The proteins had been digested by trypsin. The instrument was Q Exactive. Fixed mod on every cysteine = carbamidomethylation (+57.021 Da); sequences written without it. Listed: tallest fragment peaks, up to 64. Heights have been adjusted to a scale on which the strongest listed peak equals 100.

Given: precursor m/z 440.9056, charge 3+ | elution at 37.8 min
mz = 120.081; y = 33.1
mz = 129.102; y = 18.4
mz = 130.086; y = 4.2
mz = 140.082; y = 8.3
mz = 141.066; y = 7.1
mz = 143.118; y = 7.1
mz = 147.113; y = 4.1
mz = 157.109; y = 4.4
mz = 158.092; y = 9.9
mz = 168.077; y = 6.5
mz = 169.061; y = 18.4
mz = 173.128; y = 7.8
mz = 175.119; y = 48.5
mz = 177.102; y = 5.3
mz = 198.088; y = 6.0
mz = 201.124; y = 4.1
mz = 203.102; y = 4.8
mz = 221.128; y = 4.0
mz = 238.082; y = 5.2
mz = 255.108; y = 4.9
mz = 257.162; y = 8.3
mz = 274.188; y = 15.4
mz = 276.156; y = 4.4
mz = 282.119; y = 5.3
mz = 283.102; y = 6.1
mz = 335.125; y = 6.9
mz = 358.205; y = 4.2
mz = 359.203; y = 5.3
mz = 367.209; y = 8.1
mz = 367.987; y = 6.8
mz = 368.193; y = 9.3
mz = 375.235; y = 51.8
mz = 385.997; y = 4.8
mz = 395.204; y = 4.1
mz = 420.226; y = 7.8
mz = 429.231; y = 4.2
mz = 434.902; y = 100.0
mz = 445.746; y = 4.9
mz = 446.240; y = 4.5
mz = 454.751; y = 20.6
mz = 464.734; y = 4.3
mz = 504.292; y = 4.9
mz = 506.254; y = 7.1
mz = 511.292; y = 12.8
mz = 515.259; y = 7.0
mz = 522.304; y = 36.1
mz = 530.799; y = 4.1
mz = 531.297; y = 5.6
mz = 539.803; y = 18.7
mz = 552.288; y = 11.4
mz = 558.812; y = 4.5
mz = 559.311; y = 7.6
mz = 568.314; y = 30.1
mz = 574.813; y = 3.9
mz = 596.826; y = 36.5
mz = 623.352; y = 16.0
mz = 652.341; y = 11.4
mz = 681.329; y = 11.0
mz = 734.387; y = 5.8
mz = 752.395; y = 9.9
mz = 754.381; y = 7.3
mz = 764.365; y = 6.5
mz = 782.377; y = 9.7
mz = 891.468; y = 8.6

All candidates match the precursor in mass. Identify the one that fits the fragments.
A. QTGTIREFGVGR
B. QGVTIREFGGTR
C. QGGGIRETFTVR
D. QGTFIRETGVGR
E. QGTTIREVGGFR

(C)
Series b and y, matched ions: 2 for A, 4 for B, 11 for C, 3 for D and 3 for E.

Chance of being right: 0.99
Fragment annotation: F immonium 120.081, y1-H2O 157.109, a2 158.092, b2-H2O 168.077, b2-NH3 169.061, TV-CO internal 173.128, y1 175.119, TV internal 201.124, y2-NH3 257.162, y2 274.188, b6-H2O^2+ 276.156, b4-H2O 282.119, b4-NH3 283.102, y3-NH3 358.205, y3 375.235, b5-H2O 395.204, precursor-H2O^3+ 434.902, y7-H2O^2+ 445.746, y7-NH3^2+ 446.240, y7^2+ 454.751, b9-H2O^2+ 464.734, y4-H2O 504.292, y8^2+ 511.292, b10-H2O^2+ 515.259, y4 522.304, y9-H2O^2+ 530.799, y9^2+ 539.803, b6-NH3 552.288, y10-H2O^2+ 559.311, y10^2+ 568.314, y11^2+ 596.826, y5 623.352, b7-NH3 681.329, y6-H2O 734.387, y6 752.395, b8-NH3 782.377, y7-NH3 891.468